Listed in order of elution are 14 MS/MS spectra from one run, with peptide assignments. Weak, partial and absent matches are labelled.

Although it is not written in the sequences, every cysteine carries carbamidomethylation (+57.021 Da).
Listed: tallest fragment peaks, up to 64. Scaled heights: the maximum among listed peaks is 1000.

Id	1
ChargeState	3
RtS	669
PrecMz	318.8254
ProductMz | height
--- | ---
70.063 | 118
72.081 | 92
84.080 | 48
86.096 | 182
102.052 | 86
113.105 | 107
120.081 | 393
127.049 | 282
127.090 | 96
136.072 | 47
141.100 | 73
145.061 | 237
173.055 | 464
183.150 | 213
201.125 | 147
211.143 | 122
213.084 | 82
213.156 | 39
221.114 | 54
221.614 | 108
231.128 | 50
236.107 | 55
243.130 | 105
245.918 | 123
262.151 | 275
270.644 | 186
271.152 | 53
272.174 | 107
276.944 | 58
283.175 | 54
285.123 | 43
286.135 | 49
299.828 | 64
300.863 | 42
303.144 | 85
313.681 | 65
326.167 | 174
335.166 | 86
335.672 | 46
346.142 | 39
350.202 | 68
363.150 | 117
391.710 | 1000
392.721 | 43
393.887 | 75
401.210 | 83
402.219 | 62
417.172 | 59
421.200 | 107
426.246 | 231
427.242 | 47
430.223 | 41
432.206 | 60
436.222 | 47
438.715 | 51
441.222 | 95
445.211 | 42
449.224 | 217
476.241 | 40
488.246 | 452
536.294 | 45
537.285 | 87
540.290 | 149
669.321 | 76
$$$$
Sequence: no reliable match

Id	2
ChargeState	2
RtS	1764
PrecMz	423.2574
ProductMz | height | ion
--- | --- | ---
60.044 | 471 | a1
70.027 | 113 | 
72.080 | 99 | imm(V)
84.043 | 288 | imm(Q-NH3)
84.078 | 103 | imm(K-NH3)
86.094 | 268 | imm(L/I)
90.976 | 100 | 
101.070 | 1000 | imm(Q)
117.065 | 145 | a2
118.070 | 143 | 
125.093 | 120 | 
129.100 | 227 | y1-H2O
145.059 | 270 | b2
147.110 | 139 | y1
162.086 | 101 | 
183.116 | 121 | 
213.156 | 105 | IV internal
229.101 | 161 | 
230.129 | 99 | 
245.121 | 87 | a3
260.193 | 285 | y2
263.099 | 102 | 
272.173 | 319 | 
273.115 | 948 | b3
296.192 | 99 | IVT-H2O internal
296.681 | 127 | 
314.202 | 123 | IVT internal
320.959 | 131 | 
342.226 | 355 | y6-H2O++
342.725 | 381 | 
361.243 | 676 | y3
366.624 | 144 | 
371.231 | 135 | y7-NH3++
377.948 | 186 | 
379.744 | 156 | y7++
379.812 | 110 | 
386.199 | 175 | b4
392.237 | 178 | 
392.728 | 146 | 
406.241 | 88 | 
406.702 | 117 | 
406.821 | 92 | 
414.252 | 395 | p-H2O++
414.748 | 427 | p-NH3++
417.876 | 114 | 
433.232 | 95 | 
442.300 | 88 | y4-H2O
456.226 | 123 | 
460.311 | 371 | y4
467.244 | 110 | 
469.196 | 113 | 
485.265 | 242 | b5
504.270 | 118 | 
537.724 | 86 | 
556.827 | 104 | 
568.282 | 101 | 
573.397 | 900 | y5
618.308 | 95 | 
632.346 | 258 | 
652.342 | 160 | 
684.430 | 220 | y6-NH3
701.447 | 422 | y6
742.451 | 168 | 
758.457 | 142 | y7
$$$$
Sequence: SGQIVTLK - secure
Mass error: -1.9 ppm
Specificity: one end was not made by the enzyme

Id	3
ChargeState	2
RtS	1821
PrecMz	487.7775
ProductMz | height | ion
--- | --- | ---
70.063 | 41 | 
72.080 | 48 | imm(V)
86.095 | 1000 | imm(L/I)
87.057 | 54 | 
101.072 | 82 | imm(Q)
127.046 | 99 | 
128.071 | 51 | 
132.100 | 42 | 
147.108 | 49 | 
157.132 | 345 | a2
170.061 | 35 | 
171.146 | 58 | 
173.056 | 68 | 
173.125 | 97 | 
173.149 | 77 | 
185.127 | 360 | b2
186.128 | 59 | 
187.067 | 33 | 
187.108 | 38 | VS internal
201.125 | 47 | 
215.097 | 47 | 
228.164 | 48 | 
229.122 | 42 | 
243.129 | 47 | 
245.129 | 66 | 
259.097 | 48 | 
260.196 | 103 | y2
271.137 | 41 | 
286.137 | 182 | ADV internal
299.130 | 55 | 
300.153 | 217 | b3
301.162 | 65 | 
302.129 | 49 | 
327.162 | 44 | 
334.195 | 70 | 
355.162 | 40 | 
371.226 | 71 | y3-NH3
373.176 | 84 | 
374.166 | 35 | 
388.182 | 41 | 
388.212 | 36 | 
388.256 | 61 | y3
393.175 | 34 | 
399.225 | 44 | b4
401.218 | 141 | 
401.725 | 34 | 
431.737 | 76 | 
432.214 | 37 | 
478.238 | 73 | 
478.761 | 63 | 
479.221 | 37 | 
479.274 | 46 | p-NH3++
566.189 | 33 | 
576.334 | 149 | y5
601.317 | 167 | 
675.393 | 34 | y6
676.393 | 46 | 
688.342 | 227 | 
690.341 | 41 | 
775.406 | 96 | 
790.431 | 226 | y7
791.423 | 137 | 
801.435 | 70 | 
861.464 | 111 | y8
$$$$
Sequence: LADVSTQLK - secure
Mass error: -4.1 ppm
Specificity: one end was not made by the enzyme

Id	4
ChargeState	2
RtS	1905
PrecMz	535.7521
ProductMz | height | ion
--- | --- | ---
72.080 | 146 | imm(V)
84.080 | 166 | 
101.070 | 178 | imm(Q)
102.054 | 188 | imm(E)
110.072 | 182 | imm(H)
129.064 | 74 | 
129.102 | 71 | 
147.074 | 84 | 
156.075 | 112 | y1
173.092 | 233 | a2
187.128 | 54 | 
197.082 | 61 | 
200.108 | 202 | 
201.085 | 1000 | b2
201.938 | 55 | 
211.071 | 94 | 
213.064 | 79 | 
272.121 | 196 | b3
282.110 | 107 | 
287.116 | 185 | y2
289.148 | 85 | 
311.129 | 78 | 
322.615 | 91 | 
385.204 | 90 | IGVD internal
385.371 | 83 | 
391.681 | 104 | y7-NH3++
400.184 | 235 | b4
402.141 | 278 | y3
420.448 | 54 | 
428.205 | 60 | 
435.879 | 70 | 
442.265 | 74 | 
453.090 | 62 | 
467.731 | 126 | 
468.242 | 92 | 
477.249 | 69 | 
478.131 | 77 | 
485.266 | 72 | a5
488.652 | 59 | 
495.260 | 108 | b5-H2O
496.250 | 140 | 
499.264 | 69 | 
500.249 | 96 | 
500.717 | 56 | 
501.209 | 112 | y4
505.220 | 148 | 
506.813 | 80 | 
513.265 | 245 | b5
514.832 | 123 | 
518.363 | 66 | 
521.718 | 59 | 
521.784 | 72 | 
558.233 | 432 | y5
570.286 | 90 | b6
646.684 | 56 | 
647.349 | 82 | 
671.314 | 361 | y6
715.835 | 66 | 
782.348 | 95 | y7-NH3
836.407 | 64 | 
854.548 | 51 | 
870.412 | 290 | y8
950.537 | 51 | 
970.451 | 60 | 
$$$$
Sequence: AEAQIGVDMH - secure
Mass error: +3.2 ppm
Specificity: one end was not made by the enzyme

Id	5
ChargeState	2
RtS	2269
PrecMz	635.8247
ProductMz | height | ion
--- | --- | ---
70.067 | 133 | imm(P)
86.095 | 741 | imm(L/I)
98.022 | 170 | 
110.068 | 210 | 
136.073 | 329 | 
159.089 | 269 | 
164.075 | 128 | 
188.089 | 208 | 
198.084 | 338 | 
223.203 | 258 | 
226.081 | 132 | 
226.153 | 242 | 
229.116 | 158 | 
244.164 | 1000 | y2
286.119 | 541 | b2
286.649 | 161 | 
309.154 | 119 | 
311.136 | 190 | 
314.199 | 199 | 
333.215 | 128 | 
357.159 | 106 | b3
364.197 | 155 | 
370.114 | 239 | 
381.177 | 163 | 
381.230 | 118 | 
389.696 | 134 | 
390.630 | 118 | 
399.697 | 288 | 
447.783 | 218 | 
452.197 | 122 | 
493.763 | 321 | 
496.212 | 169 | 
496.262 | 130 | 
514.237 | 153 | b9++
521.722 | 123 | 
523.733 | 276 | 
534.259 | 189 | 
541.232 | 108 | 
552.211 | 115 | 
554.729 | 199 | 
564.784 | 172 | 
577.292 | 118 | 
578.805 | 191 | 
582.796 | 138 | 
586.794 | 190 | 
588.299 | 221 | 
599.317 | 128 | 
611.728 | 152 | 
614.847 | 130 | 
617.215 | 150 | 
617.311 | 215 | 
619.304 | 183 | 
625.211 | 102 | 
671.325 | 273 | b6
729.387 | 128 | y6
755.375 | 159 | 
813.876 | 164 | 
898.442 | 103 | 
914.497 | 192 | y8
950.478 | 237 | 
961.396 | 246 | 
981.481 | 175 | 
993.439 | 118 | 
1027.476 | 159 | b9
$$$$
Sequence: [Formyl]-AWAGKEENIPK - favoured

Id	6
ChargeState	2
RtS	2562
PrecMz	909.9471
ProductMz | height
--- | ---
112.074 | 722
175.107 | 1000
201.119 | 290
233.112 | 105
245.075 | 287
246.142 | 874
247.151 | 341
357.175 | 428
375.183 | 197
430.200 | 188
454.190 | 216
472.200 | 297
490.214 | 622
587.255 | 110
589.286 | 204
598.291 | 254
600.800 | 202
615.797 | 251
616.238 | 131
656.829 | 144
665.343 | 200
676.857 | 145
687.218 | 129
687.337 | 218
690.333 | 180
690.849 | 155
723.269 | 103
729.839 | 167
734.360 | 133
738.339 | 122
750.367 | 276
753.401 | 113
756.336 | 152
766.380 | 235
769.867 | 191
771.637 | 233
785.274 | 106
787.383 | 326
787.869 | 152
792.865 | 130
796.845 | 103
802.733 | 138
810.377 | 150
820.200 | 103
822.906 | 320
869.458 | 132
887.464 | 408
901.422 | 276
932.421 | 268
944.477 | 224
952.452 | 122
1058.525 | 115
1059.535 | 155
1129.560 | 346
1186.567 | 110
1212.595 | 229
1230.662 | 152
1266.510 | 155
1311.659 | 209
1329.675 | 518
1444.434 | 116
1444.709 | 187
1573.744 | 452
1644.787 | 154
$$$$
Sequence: no confident match

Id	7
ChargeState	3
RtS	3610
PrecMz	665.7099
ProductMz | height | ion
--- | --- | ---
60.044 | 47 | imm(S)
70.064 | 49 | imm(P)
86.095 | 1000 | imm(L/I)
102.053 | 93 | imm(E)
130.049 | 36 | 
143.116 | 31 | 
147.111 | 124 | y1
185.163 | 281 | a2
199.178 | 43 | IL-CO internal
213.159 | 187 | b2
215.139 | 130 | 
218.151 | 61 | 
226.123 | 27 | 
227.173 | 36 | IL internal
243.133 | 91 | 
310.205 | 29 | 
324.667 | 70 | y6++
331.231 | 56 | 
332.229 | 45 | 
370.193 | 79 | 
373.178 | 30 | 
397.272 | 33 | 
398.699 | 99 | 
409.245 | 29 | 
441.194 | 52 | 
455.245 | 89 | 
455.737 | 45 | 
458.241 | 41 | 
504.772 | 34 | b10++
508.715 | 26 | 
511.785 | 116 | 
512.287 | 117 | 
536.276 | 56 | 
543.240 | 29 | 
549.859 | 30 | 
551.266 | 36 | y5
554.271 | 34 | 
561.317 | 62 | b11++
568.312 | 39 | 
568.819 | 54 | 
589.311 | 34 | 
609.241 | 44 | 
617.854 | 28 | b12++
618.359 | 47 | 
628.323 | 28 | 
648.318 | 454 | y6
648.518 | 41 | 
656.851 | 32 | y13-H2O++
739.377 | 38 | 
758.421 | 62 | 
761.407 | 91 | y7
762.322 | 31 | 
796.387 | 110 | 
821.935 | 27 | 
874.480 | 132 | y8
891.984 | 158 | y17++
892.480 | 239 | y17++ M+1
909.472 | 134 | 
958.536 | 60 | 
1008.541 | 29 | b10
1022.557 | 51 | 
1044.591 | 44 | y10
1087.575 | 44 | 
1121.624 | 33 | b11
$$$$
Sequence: IVPPSK[Carbamyl]TNAGILLPESSTK - outside chance

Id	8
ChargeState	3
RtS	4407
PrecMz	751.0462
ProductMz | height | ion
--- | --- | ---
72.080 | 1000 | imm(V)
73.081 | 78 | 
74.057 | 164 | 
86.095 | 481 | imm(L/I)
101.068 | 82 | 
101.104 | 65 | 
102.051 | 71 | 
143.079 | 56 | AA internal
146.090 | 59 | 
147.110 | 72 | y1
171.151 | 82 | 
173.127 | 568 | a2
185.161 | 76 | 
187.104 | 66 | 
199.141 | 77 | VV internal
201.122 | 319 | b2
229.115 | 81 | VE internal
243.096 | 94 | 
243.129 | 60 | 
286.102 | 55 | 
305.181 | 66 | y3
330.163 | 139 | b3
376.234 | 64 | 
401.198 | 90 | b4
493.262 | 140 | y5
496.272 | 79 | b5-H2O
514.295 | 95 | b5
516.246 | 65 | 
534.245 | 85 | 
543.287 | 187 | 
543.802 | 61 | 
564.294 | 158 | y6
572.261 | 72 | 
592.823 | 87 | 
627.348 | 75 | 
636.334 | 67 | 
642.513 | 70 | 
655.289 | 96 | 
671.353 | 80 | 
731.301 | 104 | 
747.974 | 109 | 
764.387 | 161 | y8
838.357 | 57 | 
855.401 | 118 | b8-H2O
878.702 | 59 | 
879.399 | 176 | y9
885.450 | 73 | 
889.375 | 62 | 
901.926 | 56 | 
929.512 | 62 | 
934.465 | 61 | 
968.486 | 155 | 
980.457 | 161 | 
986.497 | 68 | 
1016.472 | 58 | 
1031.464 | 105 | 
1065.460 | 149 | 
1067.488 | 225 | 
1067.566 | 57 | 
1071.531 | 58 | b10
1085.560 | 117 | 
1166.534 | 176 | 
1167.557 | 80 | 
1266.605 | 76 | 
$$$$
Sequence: TVEAIEETVVVSIDEAATSSAK isolated at M+2 - probable

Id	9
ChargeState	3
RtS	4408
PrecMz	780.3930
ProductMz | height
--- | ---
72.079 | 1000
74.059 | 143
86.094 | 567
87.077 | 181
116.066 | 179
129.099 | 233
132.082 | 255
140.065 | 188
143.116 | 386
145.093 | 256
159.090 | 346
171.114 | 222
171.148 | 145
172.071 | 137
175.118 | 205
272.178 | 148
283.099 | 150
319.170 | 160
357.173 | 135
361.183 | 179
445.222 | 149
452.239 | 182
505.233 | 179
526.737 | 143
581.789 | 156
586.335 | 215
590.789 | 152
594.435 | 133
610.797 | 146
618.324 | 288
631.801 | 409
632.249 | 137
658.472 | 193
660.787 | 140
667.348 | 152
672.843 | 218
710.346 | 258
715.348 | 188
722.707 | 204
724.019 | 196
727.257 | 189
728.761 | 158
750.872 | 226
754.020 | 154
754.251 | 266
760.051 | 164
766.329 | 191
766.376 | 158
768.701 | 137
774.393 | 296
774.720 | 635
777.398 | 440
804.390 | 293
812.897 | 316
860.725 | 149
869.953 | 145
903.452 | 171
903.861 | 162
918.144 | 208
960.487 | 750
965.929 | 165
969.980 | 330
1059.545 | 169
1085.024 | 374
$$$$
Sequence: no peptide assigned

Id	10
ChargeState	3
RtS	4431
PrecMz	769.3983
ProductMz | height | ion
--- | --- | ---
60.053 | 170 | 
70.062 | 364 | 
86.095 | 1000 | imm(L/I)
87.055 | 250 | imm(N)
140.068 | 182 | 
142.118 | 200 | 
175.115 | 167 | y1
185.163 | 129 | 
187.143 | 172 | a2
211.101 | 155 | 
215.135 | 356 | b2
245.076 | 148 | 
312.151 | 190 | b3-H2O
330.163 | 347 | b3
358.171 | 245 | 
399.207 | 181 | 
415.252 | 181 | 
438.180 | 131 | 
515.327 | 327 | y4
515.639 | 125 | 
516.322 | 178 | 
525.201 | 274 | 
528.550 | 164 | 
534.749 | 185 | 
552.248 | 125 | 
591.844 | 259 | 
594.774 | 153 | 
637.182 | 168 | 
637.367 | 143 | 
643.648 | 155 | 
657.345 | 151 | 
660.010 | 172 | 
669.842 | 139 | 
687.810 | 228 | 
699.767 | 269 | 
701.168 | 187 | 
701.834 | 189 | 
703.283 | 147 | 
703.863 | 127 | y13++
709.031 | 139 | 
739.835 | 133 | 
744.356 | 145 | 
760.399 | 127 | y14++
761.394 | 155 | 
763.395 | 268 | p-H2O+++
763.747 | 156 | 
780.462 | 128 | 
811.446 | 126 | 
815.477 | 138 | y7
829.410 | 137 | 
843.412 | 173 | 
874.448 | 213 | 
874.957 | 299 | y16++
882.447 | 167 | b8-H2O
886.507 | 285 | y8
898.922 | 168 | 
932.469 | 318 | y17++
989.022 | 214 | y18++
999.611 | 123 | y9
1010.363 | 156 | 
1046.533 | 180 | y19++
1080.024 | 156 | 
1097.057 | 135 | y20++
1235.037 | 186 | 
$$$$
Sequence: LTDLDQTIEQAGIANSVVIQR, carrying a sodium ion in place of a proton (+21.982 Da) at an undetermined site - probable

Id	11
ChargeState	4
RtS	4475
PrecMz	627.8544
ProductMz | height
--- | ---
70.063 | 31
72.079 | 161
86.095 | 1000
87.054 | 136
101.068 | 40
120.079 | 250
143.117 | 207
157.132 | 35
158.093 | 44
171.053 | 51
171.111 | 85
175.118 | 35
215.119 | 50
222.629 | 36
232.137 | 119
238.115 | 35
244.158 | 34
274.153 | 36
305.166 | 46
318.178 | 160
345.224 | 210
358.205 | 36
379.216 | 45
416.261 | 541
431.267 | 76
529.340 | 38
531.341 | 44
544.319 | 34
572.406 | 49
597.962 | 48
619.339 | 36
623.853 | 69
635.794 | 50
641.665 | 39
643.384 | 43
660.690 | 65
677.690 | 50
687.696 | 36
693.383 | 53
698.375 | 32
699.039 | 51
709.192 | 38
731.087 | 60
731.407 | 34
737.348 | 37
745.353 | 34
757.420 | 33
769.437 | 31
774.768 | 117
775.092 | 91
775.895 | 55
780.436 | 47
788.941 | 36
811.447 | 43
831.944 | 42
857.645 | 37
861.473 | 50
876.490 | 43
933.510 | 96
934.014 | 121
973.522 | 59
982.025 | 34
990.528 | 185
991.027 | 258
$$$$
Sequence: not identified

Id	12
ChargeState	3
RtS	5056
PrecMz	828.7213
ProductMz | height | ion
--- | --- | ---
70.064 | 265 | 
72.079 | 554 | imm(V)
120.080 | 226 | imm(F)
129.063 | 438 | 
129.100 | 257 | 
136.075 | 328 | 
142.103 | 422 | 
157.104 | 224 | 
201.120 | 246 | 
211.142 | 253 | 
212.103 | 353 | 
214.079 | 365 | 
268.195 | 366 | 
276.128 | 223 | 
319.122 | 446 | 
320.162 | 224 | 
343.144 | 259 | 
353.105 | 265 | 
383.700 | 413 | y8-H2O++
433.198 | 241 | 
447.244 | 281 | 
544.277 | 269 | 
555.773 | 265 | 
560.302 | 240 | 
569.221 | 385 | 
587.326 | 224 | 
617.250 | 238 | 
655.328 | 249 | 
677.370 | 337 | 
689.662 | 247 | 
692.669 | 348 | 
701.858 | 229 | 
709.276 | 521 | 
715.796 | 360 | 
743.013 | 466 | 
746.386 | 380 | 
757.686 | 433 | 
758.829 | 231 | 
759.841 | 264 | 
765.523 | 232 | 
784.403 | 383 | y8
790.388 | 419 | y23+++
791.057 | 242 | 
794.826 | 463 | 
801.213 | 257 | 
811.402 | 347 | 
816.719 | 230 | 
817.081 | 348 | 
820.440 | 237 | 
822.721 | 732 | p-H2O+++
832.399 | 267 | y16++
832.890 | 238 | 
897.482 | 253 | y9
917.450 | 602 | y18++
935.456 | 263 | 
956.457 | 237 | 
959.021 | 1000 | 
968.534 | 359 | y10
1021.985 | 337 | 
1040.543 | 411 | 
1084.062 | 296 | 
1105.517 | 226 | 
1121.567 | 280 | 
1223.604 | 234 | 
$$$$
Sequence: DVFGTMGLSDQDIVALSGGHTLGR with a calcium ion in place of two protons (+37.947 Da) (unlocalised) - uncertain

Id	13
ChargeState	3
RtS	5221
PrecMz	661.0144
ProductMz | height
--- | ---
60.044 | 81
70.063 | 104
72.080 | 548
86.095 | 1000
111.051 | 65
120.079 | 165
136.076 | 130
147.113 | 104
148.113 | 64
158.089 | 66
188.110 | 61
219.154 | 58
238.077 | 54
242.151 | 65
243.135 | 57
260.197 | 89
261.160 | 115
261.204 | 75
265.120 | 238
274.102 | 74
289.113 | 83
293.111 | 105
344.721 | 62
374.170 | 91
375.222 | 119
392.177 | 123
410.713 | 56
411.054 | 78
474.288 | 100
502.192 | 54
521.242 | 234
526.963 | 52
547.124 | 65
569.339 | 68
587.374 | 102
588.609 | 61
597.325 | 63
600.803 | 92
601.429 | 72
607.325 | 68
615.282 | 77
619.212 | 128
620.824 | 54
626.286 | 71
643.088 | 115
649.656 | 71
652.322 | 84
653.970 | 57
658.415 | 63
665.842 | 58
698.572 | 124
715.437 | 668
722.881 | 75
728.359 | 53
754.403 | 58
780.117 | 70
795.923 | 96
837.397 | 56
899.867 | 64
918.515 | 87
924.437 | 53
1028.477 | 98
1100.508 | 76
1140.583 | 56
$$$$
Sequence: unidentified

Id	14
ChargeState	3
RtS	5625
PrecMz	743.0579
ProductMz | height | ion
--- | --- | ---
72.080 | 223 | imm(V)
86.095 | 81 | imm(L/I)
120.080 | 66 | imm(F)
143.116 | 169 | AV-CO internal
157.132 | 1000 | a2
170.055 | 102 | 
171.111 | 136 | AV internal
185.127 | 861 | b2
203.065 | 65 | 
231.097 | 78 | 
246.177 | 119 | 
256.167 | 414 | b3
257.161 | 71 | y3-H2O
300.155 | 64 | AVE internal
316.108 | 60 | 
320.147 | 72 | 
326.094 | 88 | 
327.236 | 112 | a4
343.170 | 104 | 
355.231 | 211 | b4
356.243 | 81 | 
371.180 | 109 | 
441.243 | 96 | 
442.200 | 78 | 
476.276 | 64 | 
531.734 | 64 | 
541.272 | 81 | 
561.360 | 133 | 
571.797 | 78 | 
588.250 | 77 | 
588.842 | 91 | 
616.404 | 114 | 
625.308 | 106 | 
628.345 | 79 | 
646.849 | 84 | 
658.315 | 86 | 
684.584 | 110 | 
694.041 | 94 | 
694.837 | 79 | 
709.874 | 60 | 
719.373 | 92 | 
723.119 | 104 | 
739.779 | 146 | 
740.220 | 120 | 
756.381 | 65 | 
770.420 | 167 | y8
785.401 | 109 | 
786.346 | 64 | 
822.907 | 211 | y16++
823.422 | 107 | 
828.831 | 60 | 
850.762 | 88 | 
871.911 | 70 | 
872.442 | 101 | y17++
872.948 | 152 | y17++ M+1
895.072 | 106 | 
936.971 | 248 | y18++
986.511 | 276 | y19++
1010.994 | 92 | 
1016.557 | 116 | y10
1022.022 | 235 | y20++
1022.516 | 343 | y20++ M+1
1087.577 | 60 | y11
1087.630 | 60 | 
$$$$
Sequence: AIAVEVEDAELAFVTSVAHGAK - probable
Mass error: -0.6 ppm

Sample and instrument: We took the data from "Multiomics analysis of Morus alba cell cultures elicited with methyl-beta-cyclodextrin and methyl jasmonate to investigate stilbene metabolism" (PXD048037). Sample: Morus alba. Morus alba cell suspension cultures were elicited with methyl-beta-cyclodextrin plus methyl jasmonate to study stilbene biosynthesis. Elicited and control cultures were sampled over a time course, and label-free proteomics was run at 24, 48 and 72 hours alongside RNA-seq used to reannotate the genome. Peptides were produced with trypsin as the protease. Data were collected with CID fragmentation on 6550 iFunnel Q-TOF LC/MS.